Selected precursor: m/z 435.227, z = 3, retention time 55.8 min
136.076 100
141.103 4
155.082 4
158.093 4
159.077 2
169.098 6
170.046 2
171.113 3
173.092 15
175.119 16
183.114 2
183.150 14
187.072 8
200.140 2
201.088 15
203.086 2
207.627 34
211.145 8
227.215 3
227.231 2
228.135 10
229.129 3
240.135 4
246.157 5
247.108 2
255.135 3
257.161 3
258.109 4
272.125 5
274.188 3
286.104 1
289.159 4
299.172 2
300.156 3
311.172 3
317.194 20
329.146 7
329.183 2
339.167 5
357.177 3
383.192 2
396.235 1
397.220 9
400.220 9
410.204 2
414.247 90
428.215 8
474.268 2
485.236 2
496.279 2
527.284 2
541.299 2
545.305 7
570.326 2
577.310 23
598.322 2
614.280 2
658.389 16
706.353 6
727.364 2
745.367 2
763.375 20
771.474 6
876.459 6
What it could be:
1. AEAGVLGEYPAAR	0.99
Annotation: 175.119 [y(1)]; 246.157 [y(2)]; 317.194 [y(3)]; 414.247 [y(4)]; 207.627 [y(4)(2+)]; 577.310 [y(5)]; 289.159 [y(5)(2+)]; 706.353 [y(6)]; 763.375 [y(7)]; 876.459 [y(8)]; 201.088 [b(2)]; 272.125 [b(3)]; 329.146 [b(4)]; 428.215 [b(5)]; 541.299 [b(6)]; 598.322 [b(7)]; 727.364 [b(8)]; 158.093 [y(1)-NH3]; 229.129 [y(2)-NH3]; 396.235 [y(4)-H2O]; 397.220 [y(4)-NH3]; 745.367 [y(7)-H2O]; 410.204 [b(5)-H2O]; 173.092 [a(2)]; 400.220 [a(5)]; 570.326 [a(7)]; 141.103 [int PA-CO]; 159.077 [int GE-CO]; 169.098 [int PA]; 171.113 [int LG]; 187.072 [int GE]; 228.135 [int AGV]; 240.135 [int PAA]; 258.109 [int EAG]; 300.156 [int LGE]; 357.177 [int EAGV]; 136.076 [immonium Y]

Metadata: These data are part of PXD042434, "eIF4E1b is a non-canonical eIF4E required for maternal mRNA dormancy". Taxon: Danio rerio. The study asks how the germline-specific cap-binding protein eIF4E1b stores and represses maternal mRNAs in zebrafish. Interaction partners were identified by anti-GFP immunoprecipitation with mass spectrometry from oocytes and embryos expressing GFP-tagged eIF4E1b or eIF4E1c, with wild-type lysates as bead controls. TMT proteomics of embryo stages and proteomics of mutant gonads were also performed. Proteins were digested with trypsin. Fragmentation by HCD.